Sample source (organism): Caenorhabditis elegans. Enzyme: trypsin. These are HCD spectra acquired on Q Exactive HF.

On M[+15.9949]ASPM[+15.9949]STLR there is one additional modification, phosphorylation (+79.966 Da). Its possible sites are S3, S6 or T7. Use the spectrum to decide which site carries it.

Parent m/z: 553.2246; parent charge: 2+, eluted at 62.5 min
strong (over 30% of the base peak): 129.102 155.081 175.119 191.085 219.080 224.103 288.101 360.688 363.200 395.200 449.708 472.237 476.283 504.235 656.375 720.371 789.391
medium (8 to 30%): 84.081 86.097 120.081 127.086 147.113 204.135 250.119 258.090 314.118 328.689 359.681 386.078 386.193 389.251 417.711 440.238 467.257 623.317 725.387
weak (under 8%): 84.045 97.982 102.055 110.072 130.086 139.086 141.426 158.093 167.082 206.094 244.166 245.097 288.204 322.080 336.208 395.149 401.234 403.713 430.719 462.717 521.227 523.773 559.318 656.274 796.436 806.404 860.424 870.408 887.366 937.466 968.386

With the modification on S3 there is a fit to y6++ at 360.688, y4+ at 476.283 and y6+ at 720.371; with it on S6 there is not. The ions y6++ at 360.688, y4+ at 476.283 and y6+ at 720.371 fit S3 and not T7. The peptide is M[+15.9949]AS[+79.9663]PM[+15.9949]STLR; the site is S3.

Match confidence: 99%
Fragment ions:
86.097: imm(L/I)
155.081: b2-CH4SO+
158.093: y1-NH3+
175.119: y1+
191.085: a2+
219.080: b2+
245.097: internal PM[+15.9949]
288.101: b3-H3PO4+
288.204: y2+
322.080: b3-CH4SO+
328.689: y6-CH4SO++
360.688: y6++
386.078: b3+
389.251: y3+
395.200: y7-H3PO4++
430.719: y8-H3PO4++
476.283: y4+
504.235: parent-H3PO4++
521.227: parent-CH4SO++
559.318: y5-CH4SO+
623.317: y5+
656.375: y6-CH4SO+
720.371: y6+
789.391: y7-H3PO4+
860.424: y8-H3PO4+
887.366: y7+